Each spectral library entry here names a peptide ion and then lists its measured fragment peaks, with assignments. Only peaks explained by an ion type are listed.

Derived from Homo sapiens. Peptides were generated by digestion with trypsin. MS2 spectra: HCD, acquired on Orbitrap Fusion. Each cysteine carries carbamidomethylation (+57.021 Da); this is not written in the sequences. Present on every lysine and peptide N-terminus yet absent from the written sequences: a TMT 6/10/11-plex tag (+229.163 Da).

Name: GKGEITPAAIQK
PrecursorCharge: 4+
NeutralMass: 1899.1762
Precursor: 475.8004
mass: [141.102,169.096,230.169,240.133,244.157,376.274,415.759,472.300,486.325,487.307,504.333,513.818,522.825,571.354,606.868,617.415,642.391,688.460,830.508,943.586,1044.631]
int: [402,1390,4116,644,1448,8335,6094,3525,693,2810,8740,4458,10000,1489,8789,1412,2188,649,772,442,443]
ion: ["internal PA-CO","internal PA","whole tag","internal PAA","y2-NH3++","y1+","b4++","b5++","y2-H2O+","y2-NH3+","y2+","b6-H2O++","b6++","b7++","b8++","y3+","b9++","y4+","b4+","b5+","b6+"]
Certainty: 99%

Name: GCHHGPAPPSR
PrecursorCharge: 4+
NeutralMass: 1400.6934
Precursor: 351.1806
mass: [158.092,175.118,230.170,245.123,262.153,319.172,341.192,359.204,361.171,389.684,438.206,447.227,456.256,556.283,584.279]
int: [1080,5669,10000,739,692,1721,710,4897,2010,4114,1602,1260,658,1393,2930]
ion: ["y1-NH3+","y1+","whole tag","y2-NH3+","y2+","y9+++","y7++","y3+","b4++","b5++","b6++","b2+","y4+","a3+","b3+"]
Certainty: 99%

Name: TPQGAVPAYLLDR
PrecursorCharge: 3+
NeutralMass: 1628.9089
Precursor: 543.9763
mass: [136.075,141.102,158.092,169.097,175.118,197.128,207.113,226.118,227.175,230.169,235.108,249.159,273.119,277.154,283.139,290.145,303.221,331.217,332.159,348.190,354.177,386.203,403.229,424.237,499.286,516.312,528.333,556.326,585.355,613.348,656.392,666.373,667.365,679.375,684.386,750.414,783.456,830.445,847.465]
int: [1354,2927,455,3621,5127,243,293,467,278,1548,313,551,533,497,473,671,572,4167,2434,524,630,471,1141,692,258,1392,318,1076,361,8418,4065,282,294,3594,9365,3496,1617,350,10000]
ion: ["imm(Y)","internal PA-CO","y1-NH3+","internal PA","y1+","internal VP","internal AY-CO","internal PQ","internal LL","whole tag","internal AY","internal YL-CO","y2-NH3+","internal YL","internal PQG","y2+","a1+","b1+","internal PAY","internal AYL","internal PQGA","y3-NH3+","y3+","y7++","y4-NH3+","y4+","a3+","b3+","a4+","b4+","a5+","b5-H2O+","b5-NH3+","y5+","b5+","y6+","b6+","y7-NH3+","y7+"]
Certainty: 99%

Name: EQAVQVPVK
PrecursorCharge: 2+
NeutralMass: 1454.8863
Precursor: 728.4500
mass: [228.135,230.170,299.172,331.217,359.211,376.276,459.278,475.346,487.269,530.314,558.308,572.395,629.382,657.374,671.465,719.442,719.939,757.444,782.495,785.434,799.526,856.511,867.478,884.503,898.596,969.631,1080.634,1097.683]
int: [397,5977,429,1378,2362,4045,572,379,3032,1245,3933,10000,724,3508,1630,234,688,992,407,7158,957,574,238,3811,754,411,396,531]
ion: ["internal VQ","whole tag","internal QAV","a1+","b1+","y1+","a2+","y2+","b2+","a3+","b3+","y3+","a4+","b4+","y4+","precursor-H2O++","precursor-NH3++","a5+","y5-NH3+","b5+","y5+","a6+","b6-NH3+","b6+","y6+","y7+","b8+","y8+"]
Certainty: 99%

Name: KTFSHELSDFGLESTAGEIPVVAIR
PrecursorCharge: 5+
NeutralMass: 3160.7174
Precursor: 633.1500
mass: [120.080,143.118,158.092,169.133,171.113,173.092,175.118,187.071,197.128,243.135,258.108,271.177,296.196,327.719,359.240,367.231,396.896,434.592,434.923,458.308,501.944,530.320,550.967,557.375,569.974,594.843,598.337,607.667,637.400,650.684,651.376,654.428,694.901,743.408,752.411,767.513,825.945,845.454,854.458,896.562,910.996,953.573,975.527,1010.524,1024.611]
int: [994,393,358,1525,357,345,1523,1101,1609,375,409,426,597,1394,494,759,858,369,392,2310,3835,939,740,1098,6738,2120,398,818,508,726,1759,10000,658,427,3547,951,1313,665,6719,367,1500,1238,782,423,339]
ion: ["imm(F)","internal GL-CO","y1-NH3+","internal PV-CO","internal GL","internal TA","y1+","internal GE","internal PV","internal EL","internal AGE","y2-NH3+","internal PVV","y6++","y3+","internal PVVA","b6+++","b7+++","b7+++ iso1","y4+","b9+++","b5++","b10+++","y5+","b11+++","b6++","y12-NH3++","b12+++","y6-NH3+","b13+++","b7++","y6+","b8++","b9-H2O++","b9++","y7+","b10++","b11-H2O++","b11++","y8+","b12++","y9+","b13++","b14-NH3++","y10+"]
Certainty: 99%